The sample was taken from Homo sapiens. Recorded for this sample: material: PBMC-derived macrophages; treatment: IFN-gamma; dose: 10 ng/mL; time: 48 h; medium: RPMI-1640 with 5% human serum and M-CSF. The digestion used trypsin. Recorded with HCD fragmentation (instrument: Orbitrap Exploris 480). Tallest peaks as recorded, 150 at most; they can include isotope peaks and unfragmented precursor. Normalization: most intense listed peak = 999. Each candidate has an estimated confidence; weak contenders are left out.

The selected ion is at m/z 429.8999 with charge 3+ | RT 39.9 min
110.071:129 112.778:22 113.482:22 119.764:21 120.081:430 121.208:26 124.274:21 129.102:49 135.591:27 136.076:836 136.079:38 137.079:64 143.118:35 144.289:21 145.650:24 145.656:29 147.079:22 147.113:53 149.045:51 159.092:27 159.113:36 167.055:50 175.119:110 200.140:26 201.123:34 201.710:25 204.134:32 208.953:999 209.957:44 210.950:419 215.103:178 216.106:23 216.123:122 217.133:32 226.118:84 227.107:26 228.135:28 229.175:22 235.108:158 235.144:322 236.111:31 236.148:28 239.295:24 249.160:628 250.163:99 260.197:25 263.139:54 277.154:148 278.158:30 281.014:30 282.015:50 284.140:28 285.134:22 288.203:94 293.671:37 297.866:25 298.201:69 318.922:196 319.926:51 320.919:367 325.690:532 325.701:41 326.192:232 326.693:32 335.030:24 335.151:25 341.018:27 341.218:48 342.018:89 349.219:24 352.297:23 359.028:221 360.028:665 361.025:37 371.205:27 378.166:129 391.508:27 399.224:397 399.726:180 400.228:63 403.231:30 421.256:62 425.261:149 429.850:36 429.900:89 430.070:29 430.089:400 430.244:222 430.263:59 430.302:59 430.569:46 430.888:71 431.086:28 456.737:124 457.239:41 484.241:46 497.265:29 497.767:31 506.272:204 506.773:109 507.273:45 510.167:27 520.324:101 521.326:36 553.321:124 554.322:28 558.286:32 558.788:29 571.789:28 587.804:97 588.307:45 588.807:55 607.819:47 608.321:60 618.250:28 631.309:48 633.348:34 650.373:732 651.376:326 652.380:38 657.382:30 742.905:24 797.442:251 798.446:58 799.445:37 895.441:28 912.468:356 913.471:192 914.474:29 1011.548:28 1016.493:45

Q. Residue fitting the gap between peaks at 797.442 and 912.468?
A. The residue matching the gap of 115.026 is aspartate (D), residue mass 115.027.

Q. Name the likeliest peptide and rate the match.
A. LYVDFPQHLR (confidence 0.99)

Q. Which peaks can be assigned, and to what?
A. 110.07: immonium H | 120.08: immonium F | 136.08: immonium Y | 137.08: immonium Y M+1 | 175.12: y1 | 215.10: internal-VD | 216.11: internal-VD M+1 | 226.12: internal-PQ | 235.14: internal-YV-CO | 236.15: internal-YV-CO M+1 | 249.16: a2 | 250.16: a2 M+1 | 263.14: internal-YV | 277.15: b2 | 278.16: b2 M+1 | 288.20: y2 | 325.69: y5 2+ | 326.19: y5 2+ M+1 | 326.69: y5 2+ M+2 | 378.17: internal-YVD | 399.22: y6 2+ | 399.73: y6 2+ M+1 | 400.23: y6 2+ M+2 | 425.26: y3 | 429.90: precursor 3+ | 456.74: y7 2+ | 457.24: y7 2+ M+1 | 497.27: y8-H2O 2+ | 497.77: y8-H2O 2+ M+1 | 506.27: y8 2+ | 506.77: y8 2+ M+1 | 507.27: y8 2+ M+2 | 553.32: y4 | 554.32: y4 M+1 | 587.80: y9 2+ | 588.31: y9 2+ M+1 | 588.81: y9 2+ M+2 | 633.35: y5-NH3 | 650.37: y5 | 651.38: y5 M+1 | 652.38: y5 M+2 | 797.44: y6 | 798.45: y6 M+1 | 799.45: y6 M+2 | 895.44: y7-NH3 | 912.47: y7 | 913.47: y7 M+1 | 914.47: y7 M+2

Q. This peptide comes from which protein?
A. Signal transducer and activator of transcription 6 (STAT6, P42226), residues 18 to 27.

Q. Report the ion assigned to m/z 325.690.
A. m/z 325.690: y5 2+, the last 5 residues (PQHLR), charge 2+.